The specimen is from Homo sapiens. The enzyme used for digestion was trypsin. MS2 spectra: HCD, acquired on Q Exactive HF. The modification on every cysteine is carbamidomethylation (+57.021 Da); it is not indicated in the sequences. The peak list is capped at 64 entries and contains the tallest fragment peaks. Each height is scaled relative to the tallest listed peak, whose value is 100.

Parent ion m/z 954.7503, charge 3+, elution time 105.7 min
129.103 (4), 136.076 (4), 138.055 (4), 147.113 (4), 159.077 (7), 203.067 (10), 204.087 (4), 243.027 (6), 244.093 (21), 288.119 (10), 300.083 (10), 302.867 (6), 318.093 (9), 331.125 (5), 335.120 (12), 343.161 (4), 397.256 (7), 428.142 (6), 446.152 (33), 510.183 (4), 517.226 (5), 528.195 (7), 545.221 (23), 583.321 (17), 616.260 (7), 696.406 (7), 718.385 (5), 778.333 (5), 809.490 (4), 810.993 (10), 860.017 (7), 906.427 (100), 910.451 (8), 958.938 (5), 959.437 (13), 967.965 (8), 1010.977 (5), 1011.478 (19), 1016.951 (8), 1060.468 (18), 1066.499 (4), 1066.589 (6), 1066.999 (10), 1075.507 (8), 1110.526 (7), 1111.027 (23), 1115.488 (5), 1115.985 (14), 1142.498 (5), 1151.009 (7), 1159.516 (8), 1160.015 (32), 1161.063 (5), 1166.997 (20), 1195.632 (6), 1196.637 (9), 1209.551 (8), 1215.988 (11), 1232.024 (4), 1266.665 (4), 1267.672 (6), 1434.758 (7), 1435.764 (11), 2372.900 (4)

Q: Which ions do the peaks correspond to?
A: 147.11 y1 +K | 397.26 y3 +HI | 583.32 y5 +GE | 696.41 y6 +L | 809.49 y7 +L | 1066.59 y9 +EQ | 1195.63 y10 +E | 1266.67 y11 +A | 1434.76 y13 +PA | 958.94 y17^2 | 1159.52 y21^2 | 203.07 b2 +DS | 318.09 b3 +D | 446.15 b4 +Q | 545.22 b5 +V | 616.26 b6 +A | 129.10 y1-H2O | 1010.98 y19-H3PO4^2 | 1115.49 y20-NH3^2 | 1110.53 y21-H3PO4^2 | 1151.01 y21-NH3^2 | 300.08 b3-H2O | 428.14 b4-H2O | 528.20 b5-NH3 | 517.23 a5 | 331.13 internal SDQ | 343.16 internal DQV | 1435.76 y13 M+1

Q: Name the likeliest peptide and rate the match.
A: {"DSDQVAQSDGEES[Phospho]PAAEEQLLGEHIK": "98%"}

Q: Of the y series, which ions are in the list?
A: y1, y3, y5, y6, y7, y9, y10, y11, y13, y17 and y21.